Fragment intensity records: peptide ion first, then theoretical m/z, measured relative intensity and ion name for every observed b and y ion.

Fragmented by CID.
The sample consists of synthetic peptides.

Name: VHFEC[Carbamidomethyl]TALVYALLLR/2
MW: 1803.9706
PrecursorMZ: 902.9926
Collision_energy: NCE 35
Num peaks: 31
288.203 3 y2
384.203 25 b3
401.287 8 y3
513.246 15 b4
514.371 12 y4
529.260 3 b9++
585.408 31 y5
610.792 2 b10++
646.311 2 b11++
673.276 11 b5
702.853 2 b12++
748.472 66 y6
759.395 1 b13++
774.324 12 b6
784.929 2 y13++
845.361 22 b7
847.540 41 y7
853.458 65 y14++
958.445 29 b8
960.624 37 y8
1031.661 28 y9
1057.514 44 b9
1132.709 27 y10
1220.577 15 b10
1291.614 9 b11
1292.740 48 y11
1404.698 12 b12
1421.782 45 y12
1517.782 6 b13
1568.850 100 y13
1630.866 5 b14

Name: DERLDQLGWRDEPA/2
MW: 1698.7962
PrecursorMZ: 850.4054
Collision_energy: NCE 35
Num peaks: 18
401.178 2 b3
514.262 9 b4
587.278 2 y5
629.289 22 b5
635.320 18 b10++
692.834 39 b11++
728.371 15 y12++
757.348 34 b6
773.358 2 y6
792.892 100 y13++
805.882 3 b13++
830.379 3 y7
870.432 2 b7
927.453 2 b8
943.463 1 y8
1071.522 19 y9
1113.532 1 b9
1186.549 2 y10

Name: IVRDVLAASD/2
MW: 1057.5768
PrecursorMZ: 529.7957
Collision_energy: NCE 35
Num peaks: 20
213.160 3 b2
221.077 42 y2
292.114 18 y3
363.151 14 y4
369.261 4 b3
384.242 2 b7++
419.761 16 b8++
423.719 3 y8++
463.277 83 b9++
473.254 5 y9++
476.235 11 y5
484.288 7 b4
583.356 10 b5
690.330 2 y7
696.440 38 b6
767.477 52 b7
838.515 100 b8
846.432 6 y8
925.547 5 b9
945.500 1 y9

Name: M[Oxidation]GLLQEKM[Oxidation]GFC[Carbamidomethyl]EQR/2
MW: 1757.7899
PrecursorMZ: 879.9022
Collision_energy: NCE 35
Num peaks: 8
592.251 20 y4
721.332 10 y11++
796.341 40 y6
816.428 100 b7
943.376 30 y7
1071.471 30 y8
1200.514 20 y9
1328.572 20 y10

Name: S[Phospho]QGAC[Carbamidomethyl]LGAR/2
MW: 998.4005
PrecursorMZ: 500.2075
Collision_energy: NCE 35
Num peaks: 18
175.119 22 y1
208.634 4 y4++
246.156 14 y2
288.650 3 y5++
296.064 29 b2
303.178 75 y3
324.168 4 y6++
353.086 22 b3
416.262 76 y4
424.123 68 b4
576.292 93 y5
584.153 10 b5
647.329 51 y6
697.237 3 b6
704.351 100 y7
754.259 5 b7
825.296 7 b8
832.409 2 y8